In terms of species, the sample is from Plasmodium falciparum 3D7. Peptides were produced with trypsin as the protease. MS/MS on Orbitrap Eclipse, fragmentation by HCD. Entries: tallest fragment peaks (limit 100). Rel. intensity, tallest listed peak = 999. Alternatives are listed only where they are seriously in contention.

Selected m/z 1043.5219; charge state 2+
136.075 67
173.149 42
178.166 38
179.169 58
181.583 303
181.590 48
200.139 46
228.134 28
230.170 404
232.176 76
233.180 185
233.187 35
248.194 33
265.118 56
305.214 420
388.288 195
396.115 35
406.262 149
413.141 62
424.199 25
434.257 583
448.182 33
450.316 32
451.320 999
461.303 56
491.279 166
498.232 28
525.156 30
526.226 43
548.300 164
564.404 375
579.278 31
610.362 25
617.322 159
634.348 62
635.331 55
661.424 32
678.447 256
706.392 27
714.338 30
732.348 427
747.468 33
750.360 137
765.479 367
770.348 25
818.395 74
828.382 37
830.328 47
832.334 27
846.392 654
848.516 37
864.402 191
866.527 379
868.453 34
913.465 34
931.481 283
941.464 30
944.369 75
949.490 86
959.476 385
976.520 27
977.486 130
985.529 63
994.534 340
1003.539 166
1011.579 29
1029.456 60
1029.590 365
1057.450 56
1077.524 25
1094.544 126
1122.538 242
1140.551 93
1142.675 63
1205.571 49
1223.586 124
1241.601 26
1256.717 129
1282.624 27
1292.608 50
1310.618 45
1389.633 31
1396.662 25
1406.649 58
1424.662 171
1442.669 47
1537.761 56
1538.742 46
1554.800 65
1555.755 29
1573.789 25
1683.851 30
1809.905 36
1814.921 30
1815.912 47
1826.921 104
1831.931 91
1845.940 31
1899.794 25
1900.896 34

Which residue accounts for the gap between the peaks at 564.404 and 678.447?
The gap is 114.043, which matches asparagine (N), residue mass 114.043.

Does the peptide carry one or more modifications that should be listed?
The answer is yes: a TMTpro tag on the N-terminus, phosphorylation on S4 and a TMTpro tag on K13.

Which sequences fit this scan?
[+304.2071]-EGGS[+79.9663]DNIYTSNIK[+304.2071] [99%]

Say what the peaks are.
imm(Y) (136.08), int(NI-CO) (200.14), int(NI) (228.13), int(YT) (265.12), cleaved tag (305.21), a1 (406.26), b1 (434.26), y1 (451.32), b2 (491.28), b3 (548.30), y2 (564.40), b4-H3PO4 (617.32), y3-NH3 (661.42), y3 (678.45), b5-H3PO4 (732.35), y4-H2O (747.47), y4 (765.48), b5 (830.33), b6-H3PO4 (846.39), y5-H2O (848.52), y5 (866.53), b6 (944.37), b7-H3PO4 (959.48), p-H3PO4++ (994.53), y6-H2O (1011.58), a7 (1029.46), y6 (1029.59), b7 (1057.45), b8-H3PO4 (1122.54), y7 (1142.68), b9-H3PO4 (1223.59), y8 (1256.72), b10-H3PO4 (1310.62), b11-H3PO4 (1424.66), y10 (1538.74), y12-H3PO4 (1554.80)